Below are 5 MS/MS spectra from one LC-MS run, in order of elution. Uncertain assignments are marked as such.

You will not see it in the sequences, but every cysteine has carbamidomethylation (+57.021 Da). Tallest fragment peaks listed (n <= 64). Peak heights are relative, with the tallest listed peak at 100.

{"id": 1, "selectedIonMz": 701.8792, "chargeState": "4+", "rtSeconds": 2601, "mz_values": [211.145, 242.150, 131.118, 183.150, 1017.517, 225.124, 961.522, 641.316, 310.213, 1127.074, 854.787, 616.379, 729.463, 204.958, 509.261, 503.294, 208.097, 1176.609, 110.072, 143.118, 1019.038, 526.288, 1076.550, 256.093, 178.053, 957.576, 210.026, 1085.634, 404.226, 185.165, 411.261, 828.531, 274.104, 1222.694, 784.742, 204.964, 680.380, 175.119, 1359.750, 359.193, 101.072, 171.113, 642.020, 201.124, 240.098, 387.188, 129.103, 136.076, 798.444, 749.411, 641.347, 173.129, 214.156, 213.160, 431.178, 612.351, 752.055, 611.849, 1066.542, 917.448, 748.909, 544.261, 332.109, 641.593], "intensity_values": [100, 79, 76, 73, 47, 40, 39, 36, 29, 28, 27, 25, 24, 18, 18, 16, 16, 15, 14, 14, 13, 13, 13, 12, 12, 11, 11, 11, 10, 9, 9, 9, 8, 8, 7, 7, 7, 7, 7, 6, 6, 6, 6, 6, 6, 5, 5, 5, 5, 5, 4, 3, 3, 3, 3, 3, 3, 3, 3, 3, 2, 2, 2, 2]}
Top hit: LQPLVTDDPTQVHHHQEVILVQTR isolated at M+1
Posterior probability: 90%
Labelled peaks: 101.072: immonium Q | 110.072: immonium H | 173.129: internal VT-CO | 175.119: y1 | 183.150: internal PL-CO | 185.165: internal LV-CO | 201.124: internal VT | 211.145: internal PL | 213.160: internal LV | 214.156: a2 | 225.124: b2-NH3 | 242.150: b2 | 310.213: internal PLV | 332.109: internal TDD | 404.226: y3 | 411.261: internal PLVT | 431.178: internal VTDD | 503.294: y4 | 526.288: internal PLVTD | 611.849: y10^2 | 612.351: y10^2+i | 616.379: y5 | 641.316: internal PLVTDD | 641.347: y16^3 | 680.380: y11^2 | 729.463: y6 | 748.909: y12^2 | 749.411: y12^2+i | 784.742: y20^3 | 798.444: y13^2 | 828.531: y7 | 854.787: y22^3 | 957.576: y8 | 961.522: y16^2 | 1019.038: y17^2 | 1076.550: y18^2 | 1085.634: y9 | 1127.074: y19^2 | 1176.609: y20^2 | 1222.694: y10 | 1359.750: y11

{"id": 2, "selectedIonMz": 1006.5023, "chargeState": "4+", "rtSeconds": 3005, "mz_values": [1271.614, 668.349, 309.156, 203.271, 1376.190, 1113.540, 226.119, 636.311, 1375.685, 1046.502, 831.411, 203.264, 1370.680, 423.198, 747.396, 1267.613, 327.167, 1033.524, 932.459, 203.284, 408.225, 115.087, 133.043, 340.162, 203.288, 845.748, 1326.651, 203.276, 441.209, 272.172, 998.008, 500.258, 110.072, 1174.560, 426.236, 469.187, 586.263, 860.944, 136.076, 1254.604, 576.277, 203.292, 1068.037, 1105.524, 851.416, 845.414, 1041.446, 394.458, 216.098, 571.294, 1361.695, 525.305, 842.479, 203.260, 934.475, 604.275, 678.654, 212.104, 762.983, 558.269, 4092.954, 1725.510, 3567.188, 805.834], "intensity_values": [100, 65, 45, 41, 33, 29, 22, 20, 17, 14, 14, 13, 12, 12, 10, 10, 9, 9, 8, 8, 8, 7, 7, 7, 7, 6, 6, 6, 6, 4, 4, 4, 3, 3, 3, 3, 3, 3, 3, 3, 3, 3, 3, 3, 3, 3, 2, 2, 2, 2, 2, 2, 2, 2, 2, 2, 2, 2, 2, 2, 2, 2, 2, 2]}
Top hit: (ac)-EERRKREELQVPEFQACPQTVVPQNTYPAGGNPR
Posterior probability: 90%
Labelled peaks: 133.043: immonium C(cam) | 136.076: immonium Y | 226.119: internal PAG | 272.172: y2 | 309.156: internal PQT-H2O | 327.167: internal PQT | 340.162: internal PQN | 426.236: internal PQTV | 441.209: internal PQNT | 500.258: y5 | 525.305: internal PQTVV | 571.294: y6 | 604.275: internal PQNTY | 636.311: y12^2 | 668.349: y7 | 831.411: y8 | 932.459: y9 | 1046.502: y10 | 1174.560: y11 | 1271.614: y12 | 1370.680: y13

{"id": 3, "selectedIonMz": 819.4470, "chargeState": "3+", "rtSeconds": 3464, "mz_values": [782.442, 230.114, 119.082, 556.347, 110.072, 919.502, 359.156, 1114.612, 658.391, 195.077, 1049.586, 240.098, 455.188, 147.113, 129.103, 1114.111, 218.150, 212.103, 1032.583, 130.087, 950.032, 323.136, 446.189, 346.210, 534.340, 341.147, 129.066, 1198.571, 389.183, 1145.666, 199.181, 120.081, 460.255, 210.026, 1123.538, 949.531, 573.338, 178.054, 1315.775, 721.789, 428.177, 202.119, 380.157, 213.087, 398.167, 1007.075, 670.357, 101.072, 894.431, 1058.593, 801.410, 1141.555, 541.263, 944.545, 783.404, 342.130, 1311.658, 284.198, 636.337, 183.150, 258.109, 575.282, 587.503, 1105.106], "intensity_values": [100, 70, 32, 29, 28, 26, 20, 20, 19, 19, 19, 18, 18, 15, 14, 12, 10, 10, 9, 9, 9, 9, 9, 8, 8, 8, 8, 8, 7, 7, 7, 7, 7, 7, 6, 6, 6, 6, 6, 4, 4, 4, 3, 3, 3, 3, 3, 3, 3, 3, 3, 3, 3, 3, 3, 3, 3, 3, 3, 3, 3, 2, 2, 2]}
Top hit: (carb)-DAPKTQESLKGILLHPEPIGAAK
Posterior probability: 90%
Labelled peaks: 101.072: immonium Q | 110.072: immonium H | 129.103: y1-H2O | 130.087: y1-NH3 | 147.113: y1 | 218.150: y2 | 284.198: internal GIL | 341.147: internal TQE-H2O | 346.210: y4 | 359.156: internal TQE | 446.189: internal TQES | 460.255: y9^2 | 556.347: y6 | 573.338: y11^2 | 658.391: y13^2 | 782.442: y8 | 919.502: y9 | 1032.583: y10 | 1145.666: y11 | 1315.775: y13

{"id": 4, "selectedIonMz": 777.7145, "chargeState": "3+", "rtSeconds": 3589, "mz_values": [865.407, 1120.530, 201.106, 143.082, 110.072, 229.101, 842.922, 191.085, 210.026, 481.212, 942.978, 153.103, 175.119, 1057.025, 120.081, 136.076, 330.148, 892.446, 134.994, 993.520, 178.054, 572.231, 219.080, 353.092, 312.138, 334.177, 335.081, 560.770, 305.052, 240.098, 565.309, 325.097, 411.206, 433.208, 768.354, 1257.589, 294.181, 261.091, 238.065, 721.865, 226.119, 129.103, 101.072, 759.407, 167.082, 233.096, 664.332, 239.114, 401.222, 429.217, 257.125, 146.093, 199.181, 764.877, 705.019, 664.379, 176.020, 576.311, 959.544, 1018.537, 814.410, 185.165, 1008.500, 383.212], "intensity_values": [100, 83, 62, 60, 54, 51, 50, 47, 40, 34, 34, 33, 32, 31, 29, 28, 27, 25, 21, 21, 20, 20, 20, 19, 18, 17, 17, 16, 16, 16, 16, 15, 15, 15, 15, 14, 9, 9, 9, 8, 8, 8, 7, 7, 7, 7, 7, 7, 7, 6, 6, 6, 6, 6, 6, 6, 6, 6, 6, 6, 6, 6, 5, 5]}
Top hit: SMPMTVGVTGIHPMN(deam)SISSLDR
Posterior probability: 90%
Labelled peaks: 110.072: immonium H | 175.119: y1 | 191.085: a2 | 219.080: b2 | 312.138: internal PMT-H2O | 330.148: internal PMT | 429.217: internal PMTV | 560.770: y10^2 | 705.019: y20^3 | 759.407: y7-H2O | 764.877: y14^2 | 814.410: y15^2 | 842.922: y16^2 | 892.446: y8 | 942.978: y18^2 | 1008.500: y19^2 | 1057.025: y20^2 | 1120.530: y10 | 1257.589: y11

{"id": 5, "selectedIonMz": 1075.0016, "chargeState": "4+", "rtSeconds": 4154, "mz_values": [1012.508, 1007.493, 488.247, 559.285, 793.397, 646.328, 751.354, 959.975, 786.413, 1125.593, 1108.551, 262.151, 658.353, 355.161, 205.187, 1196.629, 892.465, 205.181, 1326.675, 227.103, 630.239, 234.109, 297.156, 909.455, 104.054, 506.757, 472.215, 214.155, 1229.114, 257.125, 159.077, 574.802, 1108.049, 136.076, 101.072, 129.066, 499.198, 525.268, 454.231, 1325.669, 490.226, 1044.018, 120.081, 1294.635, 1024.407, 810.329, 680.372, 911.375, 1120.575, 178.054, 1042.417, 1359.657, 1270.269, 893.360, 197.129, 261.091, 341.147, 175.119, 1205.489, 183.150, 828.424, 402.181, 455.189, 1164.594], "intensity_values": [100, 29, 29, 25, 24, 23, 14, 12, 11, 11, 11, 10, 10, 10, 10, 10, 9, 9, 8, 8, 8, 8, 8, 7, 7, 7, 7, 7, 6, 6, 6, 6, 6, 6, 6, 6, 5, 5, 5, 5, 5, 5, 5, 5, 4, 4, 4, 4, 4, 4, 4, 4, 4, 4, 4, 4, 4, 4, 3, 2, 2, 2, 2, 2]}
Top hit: (carb)-QYRQICNMYTMYSMMNVGQTAEKVEALPEQVAPESR isolated at M+1
Posterior probability: 80%
Labelled peaks: 101.072: immonium Q | 104.054: immonium M | 136.076: immonium Y | 175.119: y1 | 227.103: internal PE | 262.151: y2 | 355.161: internal PEQ | 402.181: internal QIC | 454.231: internal PEQV | 488.247: y4 | 506.757: y9^2 | 525.268: internal PEQVA | 559.285: y5 | 658.353: y6 | 786.413: y7 | 1012.508: y9 | 1125.593: y10 | 1196.629: y11 | 1325.669: y12 | 1326.675: y12+i

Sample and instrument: Species: Homo sapiens. Sample details: strain: U2OS; material: cells; method: Q Exactive HF; fraction: F2. The method of fragmentation was HCD.